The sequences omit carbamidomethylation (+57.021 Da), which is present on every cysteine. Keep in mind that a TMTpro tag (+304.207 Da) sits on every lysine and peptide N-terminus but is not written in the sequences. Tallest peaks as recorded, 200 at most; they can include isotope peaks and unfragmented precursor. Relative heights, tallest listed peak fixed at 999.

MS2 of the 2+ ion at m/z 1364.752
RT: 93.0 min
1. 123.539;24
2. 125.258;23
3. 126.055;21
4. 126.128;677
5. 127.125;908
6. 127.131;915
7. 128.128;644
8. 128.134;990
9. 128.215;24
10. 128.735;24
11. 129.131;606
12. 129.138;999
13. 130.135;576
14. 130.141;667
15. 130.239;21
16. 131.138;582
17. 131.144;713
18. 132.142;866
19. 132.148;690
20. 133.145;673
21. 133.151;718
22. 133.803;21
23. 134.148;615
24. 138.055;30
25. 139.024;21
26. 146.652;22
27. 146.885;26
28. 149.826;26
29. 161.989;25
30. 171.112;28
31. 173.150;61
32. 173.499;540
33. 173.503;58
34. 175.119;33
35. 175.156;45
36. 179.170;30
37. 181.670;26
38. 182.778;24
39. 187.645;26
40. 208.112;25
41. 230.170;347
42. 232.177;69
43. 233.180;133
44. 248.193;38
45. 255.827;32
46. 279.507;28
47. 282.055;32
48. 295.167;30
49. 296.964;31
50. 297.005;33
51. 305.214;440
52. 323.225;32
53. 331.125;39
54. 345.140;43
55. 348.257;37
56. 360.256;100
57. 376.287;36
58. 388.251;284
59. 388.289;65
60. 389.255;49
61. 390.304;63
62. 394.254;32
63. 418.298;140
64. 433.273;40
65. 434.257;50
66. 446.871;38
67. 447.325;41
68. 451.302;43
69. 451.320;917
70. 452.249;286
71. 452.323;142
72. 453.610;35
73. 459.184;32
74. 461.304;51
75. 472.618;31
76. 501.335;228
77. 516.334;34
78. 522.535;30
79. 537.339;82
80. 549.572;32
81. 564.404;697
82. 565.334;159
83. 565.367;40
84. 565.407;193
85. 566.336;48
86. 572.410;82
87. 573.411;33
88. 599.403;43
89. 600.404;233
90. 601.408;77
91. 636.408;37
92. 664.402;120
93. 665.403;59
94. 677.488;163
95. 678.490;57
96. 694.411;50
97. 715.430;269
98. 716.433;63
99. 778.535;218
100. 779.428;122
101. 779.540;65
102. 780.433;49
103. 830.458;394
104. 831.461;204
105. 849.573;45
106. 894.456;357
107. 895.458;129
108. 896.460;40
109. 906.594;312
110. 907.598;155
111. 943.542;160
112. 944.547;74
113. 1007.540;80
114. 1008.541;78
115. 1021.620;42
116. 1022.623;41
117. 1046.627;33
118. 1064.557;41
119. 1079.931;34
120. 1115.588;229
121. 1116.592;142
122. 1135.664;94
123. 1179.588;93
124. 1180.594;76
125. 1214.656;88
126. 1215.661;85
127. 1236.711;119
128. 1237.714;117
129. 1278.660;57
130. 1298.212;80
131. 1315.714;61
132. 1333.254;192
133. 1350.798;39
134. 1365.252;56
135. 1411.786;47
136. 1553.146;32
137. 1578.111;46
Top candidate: M(ox)LVDDIGDVTITNDGATILK
Confidence: confident
PTMs: oxidation on M1; Explained intensity: 83%; Precursor neutral mass: 2727.489 Da
Assignments: 129.138: reporter ion | 128.134: reporter ion | 451.320: y1 | 127.131: reporter ion | 127.125: reporter ion | 132.142: reporter ion | 133.151: reporter ion | 131.144: reporter ion | 564.404: y2 | 132.148: reporter ion | 126.128: reporter ion | 133.145: reporter ion | 130.141: reporter ion | 128.128: reporter ion | 134.148: reporter ion | 129.131: reporter ion | 131.138: reporter ion | 130.135: reporter ion | 305.214: whole tag | 830.458: b5-CH4SO | 894.456: b5 | 906.594: y6 | 452.249: b1 | 715.430: b4-CH4SO | 600.404: b3-CH4SO | 1115.588: b8-CH4SO | 501.335: b2-CH4SO | 778.535: y4 | 831.461: b5-CH4SO M+1 | 565.407: y2 M+1 | 677.488: y3 | 943.542: b6-CH4SO | 565.334: b2 | 907.598: y6 M+1 | 452.323: y1 M+1 | 1116.592: b8-CH4SO M+1 | 895.458: b5 M+1 | 779.428: b4 | 664.402: b3 | 1236.711: y9 | 1237.714: y9 M+1 | 1135.664: y8 | 1179.588: b8 | 1214.656: b9-CH4SO | 1215.661: b9-CH4SO M+1 | 537.339: a2 | 1007.540: b6 | 1008.541: b6 M+1 | 601.408: b3-CH4SO M+1 | 1180.594: b8 M+1 | 944.547: b6-CH4SO M+1 | 779.540: y4 M+1 | 716.433: b4-CH4SO M+1 | 1315.714: b10-CH4SO | 665.403: b3 M+1 | 678.490: y3 M+1 | 1278.660: b9 | 780.433: b4 M+1 | 566.336: b2 M+1 | 849.573: y5 | 345.140: DGAT internal | 1021.620: y7 | 1064.557: b7 | 1022.623: y7 M+1 | 896.460: b5 M+2 | 331.125: TND internal | 636.408: a3 | 171.112: IG internal

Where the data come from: Species: Rattus norvegicus. Conditions of this sample: material: whole brain. The proteins were cleaved with trypsin. Instrument and fragmentation method: Orbitrap Fusion, HCD.